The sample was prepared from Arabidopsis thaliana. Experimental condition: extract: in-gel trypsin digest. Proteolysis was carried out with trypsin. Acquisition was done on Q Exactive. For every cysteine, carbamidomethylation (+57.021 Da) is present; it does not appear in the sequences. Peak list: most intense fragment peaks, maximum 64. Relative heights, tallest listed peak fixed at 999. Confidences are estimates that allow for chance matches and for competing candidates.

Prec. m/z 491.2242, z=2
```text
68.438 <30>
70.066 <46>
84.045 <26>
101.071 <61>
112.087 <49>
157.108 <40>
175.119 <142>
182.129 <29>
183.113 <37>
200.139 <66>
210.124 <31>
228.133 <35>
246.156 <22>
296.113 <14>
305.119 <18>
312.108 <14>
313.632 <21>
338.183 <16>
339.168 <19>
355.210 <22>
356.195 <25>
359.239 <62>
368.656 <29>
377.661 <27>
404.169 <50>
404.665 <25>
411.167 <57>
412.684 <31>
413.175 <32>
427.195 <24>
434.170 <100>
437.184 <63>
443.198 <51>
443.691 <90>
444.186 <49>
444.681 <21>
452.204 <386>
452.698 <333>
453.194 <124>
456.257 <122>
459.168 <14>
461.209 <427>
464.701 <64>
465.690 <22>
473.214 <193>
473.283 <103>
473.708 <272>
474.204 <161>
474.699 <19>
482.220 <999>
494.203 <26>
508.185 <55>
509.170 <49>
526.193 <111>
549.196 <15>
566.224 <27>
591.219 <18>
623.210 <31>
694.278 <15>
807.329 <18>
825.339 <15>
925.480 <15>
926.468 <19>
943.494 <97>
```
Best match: QVQDNLAR with a calcium ion in place of two protons (+37.947 Da); the site is not settled (strong)
Ions assigned:
- y1, 175.12
- y2, 246.16
- y3, 359.24
- y4, 473.28
- y5²⁺, 313.63
- y6²⁺, 377.66
- y7²⁺, 427.20
- b2, 228.13
- b3, 356.20
- b4, 509.17
- b5, 623.21
- b7, 807.33
- y1-H2O, 157.11
- y4-NH3, 456.26
- y5-NH3²⁺, 305.12
- y6-H2O²⁺, 368.66
- b2-H2O, 210.12
- b3-H2O, 338.18
- b3-NH3, 339.17
- a1, 101.07
- a2, 200.14
- parent-H2O²⁺, 482.22
- immonium Q-NH3, 84.05
- immonium R-NH3, 112.09